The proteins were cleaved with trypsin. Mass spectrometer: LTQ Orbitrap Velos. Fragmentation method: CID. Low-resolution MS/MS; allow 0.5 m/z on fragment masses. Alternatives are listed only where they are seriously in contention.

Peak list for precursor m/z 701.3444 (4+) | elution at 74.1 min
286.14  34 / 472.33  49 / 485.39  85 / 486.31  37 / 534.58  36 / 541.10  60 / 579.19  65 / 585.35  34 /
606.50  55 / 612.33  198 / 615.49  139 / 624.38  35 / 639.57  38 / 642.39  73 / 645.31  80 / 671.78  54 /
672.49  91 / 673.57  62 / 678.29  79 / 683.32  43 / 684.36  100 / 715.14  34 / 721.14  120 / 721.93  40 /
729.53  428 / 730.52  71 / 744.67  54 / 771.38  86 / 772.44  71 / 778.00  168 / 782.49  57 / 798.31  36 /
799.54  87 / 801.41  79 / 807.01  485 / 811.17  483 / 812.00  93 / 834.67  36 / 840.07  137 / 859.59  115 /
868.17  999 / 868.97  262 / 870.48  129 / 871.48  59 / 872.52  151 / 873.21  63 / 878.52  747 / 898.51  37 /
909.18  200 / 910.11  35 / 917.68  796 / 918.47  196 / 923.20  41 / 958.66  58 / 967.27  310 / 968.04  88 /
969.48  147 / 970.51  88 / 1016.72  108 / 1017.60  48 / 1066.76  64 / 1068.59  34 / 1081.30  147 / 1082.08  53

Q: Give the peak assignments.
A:
615.49 y10^2
729.53 y12^2
811.17 y13^2
868.17 y14^2
917.68 y15^2
612.33 y15^3
967.27 y16^2
1016.72 y17^2
1081.30 y18^2
778.00 y20^3
807.01 y21^3
840.07 y22^3
878.52 y23^3
286.14 b3
472.33 b5
642.39 b7
771.38 b8
870.48 b9
969.48 b10
485.39 b10^2
1068.59 b11
624.38 b7-H2O
721.14 y18^3 or y12-NH3^2
970.51 b10+i

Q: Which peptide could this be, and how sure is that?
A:
- GIDVSGIEVVVNYDLPEDAENYVHR, confident, 99%

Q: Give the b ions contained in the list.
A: b3, b5, b7, b8, b9, b10 and b11.

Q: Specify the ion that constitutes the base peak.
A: For m/z 868.17, the assignment is y14^2: the last 14 residues (NYDLPEDAENYVHR), charge 2+.

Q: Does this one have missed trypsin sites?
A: No.

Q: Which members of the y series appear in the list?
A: y10, y12, y13, y14, y15, y16, y17, y18, y20, y21, y22 and y23.